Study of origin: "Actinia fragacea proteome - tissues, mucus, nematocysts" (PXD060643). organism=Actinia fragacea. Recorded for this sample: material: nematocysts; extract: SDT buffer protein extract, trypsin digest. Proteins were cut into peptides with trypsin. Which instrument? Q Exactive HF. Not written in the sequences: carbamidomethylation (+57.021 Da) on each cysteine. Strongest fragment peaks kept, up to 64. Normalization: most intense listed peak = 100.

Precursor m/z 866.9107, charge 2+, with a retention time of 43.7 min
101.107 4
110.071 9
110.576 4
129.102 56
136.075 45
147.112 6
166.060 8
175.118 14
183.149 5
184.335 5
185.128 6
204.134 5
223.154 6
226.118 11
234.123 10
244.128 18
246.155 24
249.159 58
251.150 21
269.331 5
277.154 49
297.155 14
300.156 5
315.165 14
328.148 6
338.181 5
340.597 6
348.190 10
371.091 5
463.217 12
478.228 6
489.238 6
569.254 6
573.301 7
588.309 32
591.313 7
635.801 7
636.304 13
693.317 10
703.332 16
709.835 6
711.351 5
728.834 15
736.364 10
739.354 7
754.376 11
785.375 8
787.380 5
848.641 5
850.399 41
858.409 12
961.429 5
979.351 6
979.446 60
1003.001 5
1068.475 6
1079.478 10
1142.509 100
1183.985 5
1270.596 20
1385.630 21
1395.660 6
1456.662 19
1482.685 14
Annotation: 175.118: y1; 246.155: y2; 489.238: y4; 588.309: y5; 703.332: y6; 850.399: y7; 979.446: y8; 1142.509: y9; 1270.596: y10; 635.801: y10^2; 1385.630: y11; 693.317: y11^2; 1456.662: y12; 728.834: y12^2; 785.375: y13^2; 277.154: b2; 348.190: b3; 463.217: b4; 591.313: b5; 754.376: b6; 961.429: y8-H2O; 573.301: b5-H2O; 736.364: b6-H2O; 249.159: a2; 858.409: precursor-NH3^2; 185.128: internal-LA; 244.128: internal-DK; 300.156: internal-LAD; 315.165: internal-ADK; 478.228: internal-ADKY; 101.107: immonium K; 136.075: immonium Y
Candidate: YLADKYQ(deam)FDVNEAR 0.99
Calculated mass: 1731.8104 Da
Intensity explained: 70%
Bonds covered: 12 of 13
Protein: Translation elongation factor 2-like (LOC116294198, A0A6P8HY58)
Residues: 617-630
Measured neutral mass: 1731.807 Da